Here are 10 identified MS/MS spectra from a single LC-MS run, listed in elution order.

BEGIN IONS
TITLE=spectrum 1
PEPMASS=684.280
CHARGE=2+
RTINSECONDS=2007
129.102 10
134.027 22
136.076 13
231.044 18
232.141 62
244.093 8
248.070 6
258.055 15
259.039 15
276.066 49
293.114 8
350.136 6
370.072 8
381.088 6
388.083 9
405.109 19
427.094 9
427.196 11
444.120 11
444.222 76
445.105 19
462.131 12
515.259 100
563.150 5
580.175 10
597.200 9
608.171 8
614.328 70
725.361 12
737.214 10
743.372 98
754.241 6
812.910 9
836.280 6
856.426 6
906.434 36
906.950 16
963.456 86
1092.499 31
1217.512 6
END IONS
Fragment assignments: 232.141 = y2 +GR; 444.222 = y4 +PD; 515.259 = y5 +A; 614.328 = y6 +V; 743.372 = y7 +E; 906.434 = y8 +Y; 963.456 = y9 +G; 1092.499 = y10 +E; 276.066 = b2 +C[+58.0055]N; 405.109 = b3 +E; 462.131 = b4 +G; 754.241 = b6 +YE; 427.196 = y4-17; 725.361 = y7-18; 258.055 = b2-18; 259.039 = b2-17; 388.083 = b3-17; 444.120 = b4-18; 445.105 = b4-17; 608.171 = b5-17; 737.214 = b6-17; 836.280 = b7-17; 134.027 = a1; 248.070 = a2; 244.093 = internal-NE; 293.114 = internal-YE; 350.136 = internal-EGY; 136.076 = imm Y
ID: C[+58.0055]NEGYEVAPDGR, 0.90
Organism: Mus musculus
Measured neutral mass: 1366.545 Da

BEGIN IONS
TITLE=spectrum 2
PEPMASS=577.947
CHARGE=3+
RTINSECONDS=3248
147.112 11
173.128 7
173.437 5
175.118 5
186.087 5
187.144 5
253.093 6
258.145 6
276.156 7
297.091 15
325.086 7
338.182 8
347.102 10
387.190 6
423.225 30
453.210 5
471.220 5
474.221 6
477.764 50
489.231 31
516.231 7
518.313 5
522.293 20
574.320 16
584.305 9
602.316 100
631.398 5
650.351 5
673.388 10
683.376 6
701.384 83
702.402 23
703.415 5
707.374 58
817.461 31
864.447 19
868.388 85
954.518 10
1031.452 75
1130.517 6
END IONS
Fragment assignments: 147.112 = y1 +K; 276.156 = y2 +E; 423.225 = y3 +F; 522.293 = y4 +V; 650.351 = y5 +Q; 707.374 = y6 +G; 868.388 = y7 +C[+58.0055]; 1031.452 = y8 +Y; 516.231 = y8^2; 1130.517 = y9 +V; 489.231 = b5; 602.316 = b6 +I; 701.384 = b7 +V; 864.447 = b8 +Y; 258.145 = y2-18; 471.220 = b5-18; 584.305 = b6-18; 683.376 = b7-18; 574.320 = a6; 673.388 = a7; 186.087 = internal-GQ; 297.091 = internal-YC[+58.0055]-28; 325.086 = internal-YC[+58.0055]; 347.102 = internal-C[+58.0055]GQ; 387.190 = internal-SGEI
ID: KSSGEIVYC[+58.0055]GQVFEK, 0.90
Organism: Mus musculus
Measured neutral mass: 1730.819 Da

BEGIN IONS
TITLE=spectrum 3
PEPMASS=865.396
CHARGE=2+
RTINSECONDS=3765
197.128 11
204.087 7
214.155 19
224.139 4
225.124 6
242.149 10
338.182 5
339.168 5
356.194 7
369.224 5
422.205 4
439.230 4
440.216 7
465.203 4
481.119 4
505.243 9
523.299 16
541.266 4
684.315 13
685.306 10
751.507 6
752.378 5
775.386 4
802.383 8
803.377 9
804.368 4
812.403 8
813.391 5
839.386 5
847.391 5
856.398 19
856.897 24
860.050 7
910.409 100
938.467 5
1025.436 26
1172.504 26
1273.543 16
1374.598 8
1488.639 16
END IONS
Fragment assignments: 369.224 = y3 +PPR; 523.299 = y5 +PG; 684.315 = y6 +C[+58.0055]; 910.409 = y8 +PE; 1025.436 = y9 +D; 1172.504 = y10 +F; 1273.543 = y11 +T; 1374.598 = y12 +T; 1488.639 = y13 +N; 242.149 = b2 +QL; 356.194 = b3 +N; 224.139 = b2-18; 225.124 = b2-17; 338.182 = b3-18; 339.168 = b3-17; 439.230 = b4-18; 440.216 = b4-17; 541.266 = b5-17; 802.383 = b7-18; 214.155 = a2; 856.398 = parent-18^2; 465.203 = internal-TTFD; 856.897 = parent-18^2+i
ID: QLNTTFDPEC[+58.0055]PGPPR, 0.90
Organism: Mus musculus
Measured neutral mass: 1728.777 Da

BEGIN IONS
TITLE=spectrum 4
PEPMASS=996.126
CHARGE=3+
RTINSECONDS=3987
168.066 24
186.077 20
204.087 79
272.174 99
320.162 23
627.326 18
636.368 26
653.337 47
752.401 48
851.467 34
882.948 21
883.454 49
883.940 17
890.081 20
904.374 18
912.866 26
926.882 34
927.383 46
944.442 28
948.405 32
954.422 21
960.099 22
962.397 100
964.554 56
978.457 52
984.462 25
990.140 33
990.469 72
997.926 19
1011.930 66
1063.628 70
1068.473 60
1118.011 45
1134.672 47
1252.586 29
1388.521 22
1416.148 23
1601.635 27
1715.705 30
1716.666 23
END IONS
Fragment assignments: 653.337 = y6; 752.401 = y7 +V; 851.467 = y8 +V; 964.554 = y9 +L; 1063.628 = y10 +V; 1134.672 = y11 +A; 636.368 = y12^2 +H; 1252.586 = y22^2; 320.162 = b3 +GVY; 1388.521 = b11; 1601.635 = b13 +NV; 1715.705 = b14 +N; 926.882 = b15^2 +H; 962.397 = b16^2 +A; 1011.930 = b17^2 +V; 1068.473 = b18^2 +L; 1118.011 = b19^2 +V; 990.140 = parent-18^3; 990.469 = parent-17^3; 927.383 = b15^2+i
ID: GVYYDENC[+58.0055]DRDNVNHAVLVVGYGTQK, 0.90
Organism: Mus musculus
Measured neutral mass: 2985.356 Da

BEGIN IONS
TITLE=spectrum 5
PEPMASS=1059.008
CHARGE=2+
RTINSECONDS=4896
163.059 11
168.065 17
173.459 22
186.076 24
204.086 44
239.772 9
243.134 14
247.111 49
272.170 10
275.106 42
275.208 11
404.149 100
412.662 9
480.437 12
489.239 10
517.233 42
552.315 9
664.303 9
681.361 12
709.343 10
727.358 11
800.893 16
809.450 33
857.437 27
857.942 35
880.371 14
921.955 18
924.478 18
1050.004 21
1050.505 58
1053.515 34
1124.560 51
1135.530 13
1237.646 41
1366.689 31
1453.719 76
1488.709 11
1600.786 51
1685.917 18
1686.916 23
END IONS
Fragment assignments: 275.208 = y2 +KK; 552.315 = y4 +NY; 681.361 = y5 +E; 809.450 = y6 +K; 924.478 = y7 +D; 1053.515 = y8 +E; 1124.560 = y9 +A; 1237.646 = y10 +L; 1366.689 = y11 +E; 1453.719 = y12 +S; 727.358 = y12^2; 1600.786 = y13 +F; 800.893 = y13^2; 857.437 = y14^2 +L; 921.955 = y15^2 +E; 275.106 = b2 +C[+58.0055]L; 404.149 = b3 +E; 517.233 = b4 +L; 664.303 = b5 +F; 880.371 = b7 +SE; 247.111 = a2; 489.239 = a4; 1050.004 = parent-18^2; 1050.505 = parent-17^2; 243.134 = internal-LE; 857.942 = y14^2+i
ID: C[+58.0055]LELFSELAEDKENYKK, 0.90
Organism: Mus musculus
Measured neutral mass: 2116.001 Da

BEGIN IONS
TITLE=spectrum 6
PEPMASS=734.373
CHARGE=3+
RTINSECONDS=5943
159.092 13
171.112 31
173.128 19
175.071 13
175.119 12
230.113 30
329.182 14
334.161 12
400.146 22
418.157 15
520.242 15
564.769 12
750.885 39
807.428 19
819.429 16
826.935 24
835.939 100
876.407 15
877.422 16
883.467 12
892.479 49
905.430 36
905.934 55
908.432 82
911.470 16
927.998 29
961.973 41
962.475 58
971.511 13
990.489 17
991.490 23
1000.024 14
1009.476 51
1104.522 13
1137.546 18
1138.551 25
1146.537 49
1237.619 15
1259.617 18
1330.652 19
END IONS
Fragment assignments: 175.119 = y1 +R; 908.432 = y7; 1009.476 = y8 +T; 1146.537 = y9 +H; 1259.617 = y10 +L; 1330.652 = y11 +A; 750.885 = y13^2 +GI; 807.428 = y14^2 +L; 835.939 = y15^2 +G; 892.479 = y16^2 +L; 927.998 = y17^2 +A; 971.511 = y18^2 +S; 1000.024 = y19^2 +G; 418.157 = b5; 564.769 = y9-18^2; 826.935 = y15-18^2; 883.467 = y16-18^2; 400.146 = b5-18; 175.071 = a2; 171.112 = internal-LG; 329.182 = internal-GSAL
ID: DSGSALGLGIALHTPC[+58.0055]YAQIR, 0.90
Organism: Mus musculus
Measured neutral mass: 2200.097 Da

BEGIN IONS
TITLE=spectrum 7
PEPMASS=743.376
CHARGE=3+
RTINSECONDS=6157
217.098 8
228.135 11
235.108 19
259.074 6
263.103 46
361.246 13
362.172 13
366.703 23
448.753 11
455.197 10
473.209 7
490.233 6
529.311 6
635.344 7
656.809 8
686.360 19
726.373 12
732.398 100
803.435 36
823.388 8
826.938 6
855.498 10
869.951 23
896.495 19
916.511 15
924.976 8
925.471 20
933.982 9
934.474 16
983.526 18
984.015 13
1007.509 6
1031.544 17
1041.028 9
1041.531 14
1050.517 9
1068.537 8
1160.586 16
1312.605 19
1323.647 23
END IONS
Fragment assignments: 361.246 = y3 +TLK; 635.344 = y5 +C[+58.0055]I; 732.398 = y6 +P; 366.703 = y6^2; 803.435 = y7 +A; 916.511 = y8 +L; 1031.544 = y9 +D; 1160.586 = y10 +E; 1323.647 = y11 +Y; 726.373 = y12^2 +K; 869.951 = y15^2 +SSL; 933.982 = y16^2 +Q; 1041.028 = y18^2 +DV; 263.103 = b2 +FD; 362.172 = b3 +V; 490.233 = b4 +Q; 1068.537 = b9; 1312.605 = b11 +ED; 656.809 = b11^2; 924.976 = y16-18^2; 473.209 = b4-17; 235.108 = a2; 228.135 = internal-VQ; 259.074 = internal-PC[+58.0055]; 934.474 = y16^2+i; 1041.531 = y18^2+i
ID: FDVQSSLKYEDLAPC[+58.0055]ITLK, 0.90
Organism: Mus musculus
Measured neutral mass: 2227.106 Da

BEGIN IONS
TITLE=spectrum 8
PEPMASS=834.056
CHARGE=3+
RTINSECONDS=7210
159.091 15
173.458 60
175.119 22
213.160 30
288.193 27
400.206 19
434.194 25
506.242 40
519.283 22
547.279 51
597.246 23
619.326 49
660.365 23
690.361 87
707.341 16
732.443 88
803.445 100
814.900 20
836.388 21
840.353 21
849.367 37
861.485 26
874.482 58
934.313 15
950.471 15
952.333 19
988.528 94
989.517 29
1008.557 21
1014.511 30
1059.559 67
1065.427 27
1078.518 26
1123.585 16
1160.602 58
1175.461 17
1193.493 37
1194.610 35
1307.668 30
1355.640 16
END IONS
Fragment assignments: 175.119 = y1 +R; 506.242 = y4 +AME; 619.326 = y5 +L; 690.361 = y6 +A; 803.445 = y7 +L; 874.482 = y8 +A; 988.528 = y9 +N; 1059.559 = y10 +A; 1160.602 = y11 +T; 1307.668 = y12 +F; 952.333 = b8; 1065.427 = b9 +L; 1193.493 = b10 +Q; 597.246 = b10^2; 849.367 = b15^2; 934.313 = b8-18; 1175.461 = b10-18; 840.353 = b15-18^2; 989.517 = y9+i
ID: EGMTKDEC[+58.0055]LQFTANALALAMER, 0.90
Organism: Mus musculus
Measured neutral mass: 2499.146 Da

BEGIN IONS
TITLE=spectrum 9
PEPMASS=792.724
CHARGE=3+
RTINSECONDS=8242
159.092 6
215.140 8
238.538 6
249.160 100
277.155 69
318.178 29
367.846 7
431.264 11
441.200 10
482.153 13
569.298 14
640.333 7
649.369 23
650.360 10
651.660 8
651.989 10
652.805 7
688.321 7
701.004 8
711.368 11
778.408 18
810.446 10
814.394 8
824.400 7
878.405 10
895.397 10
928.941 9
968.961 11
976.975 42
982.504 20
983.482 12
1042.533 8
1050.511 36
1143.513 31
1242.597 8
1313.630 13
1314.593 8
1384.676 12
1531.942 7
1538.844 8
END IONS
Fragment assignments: 318.178 = y3 +NGK; 431.264 = y4 +I; 649.369 = y6 +AF; 778.408 = y7 +E; 982.504 = y9 +GF; 1143.513 = y10 +C[+58.0055]; 1242.597 = y11 +V; 1313.630 = y12 +A; 1384.676 = y13 +A; 814.394 = y15^2 +DK; 976.975 = y18^2 +PLD; 651.660 = y18^3; 1050.511 = y19^2 +F; 277.155 = b2 +YI; 249.160 = a2; 441.200 = internal-PLDD; 569.298 = internal-PLDDK; 640.333 = internal-PLDDKA; 651.989 = y18^3+i
ID: YIFPLDDKAAVC[+58.0055]GFEAFINGK, 0.90
Organism: Mus musculus
Measured neutral mass: 2375.150 Da

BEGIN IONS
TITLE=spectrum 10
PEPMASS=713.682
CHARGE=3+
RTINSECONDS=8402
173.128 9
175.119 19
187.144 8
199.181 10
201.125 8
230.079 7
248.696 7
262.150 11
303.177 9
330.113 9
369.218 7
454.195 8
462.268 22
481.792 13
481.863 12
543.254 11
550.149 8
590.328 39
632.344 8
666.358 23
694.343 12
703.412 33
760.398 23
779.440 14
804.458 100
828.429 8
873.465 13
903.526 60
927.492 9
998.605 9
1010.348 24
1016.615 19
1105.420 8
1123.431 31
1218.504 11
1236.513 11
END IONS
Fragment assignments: 175.119 = y1 +R; 262.150 = y2 +S; 462.268 = y4 +SL; 590.328 = y5 +Q; 703.412 = y6 +L; 804.458 = y7 +T; 903.526 = y8 +V; 1016.615 = y9 +L; 1010.348 = b9; 1123.431 = b10 +L; 1236.513 = b11 +L; 998.605 = y9-18; 330.113 = b3-18; 1105.420 = b10-18; 1218.504 = b11-18; 173.128 = internal-VT-28; 201.125 = internal-VT
ID: VSC[+58.0055]LDTC[+58.0055]GDLLVTLQSLSR, 0.90
Organism: Mus musculus
Measured neutral mass: 2138.024 Da

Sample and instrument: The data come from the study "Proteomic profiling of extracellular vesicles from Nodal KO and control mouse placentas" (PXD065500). Derived from Mus musculus. Sample details: material: placental extracellular vesicles; time: embryonic day 10.5; extract: size exclusion chromatography EVs, gel band. Digestion was done with trypsin. The experiment used Orbitrap Fusion as its mass spectrometer.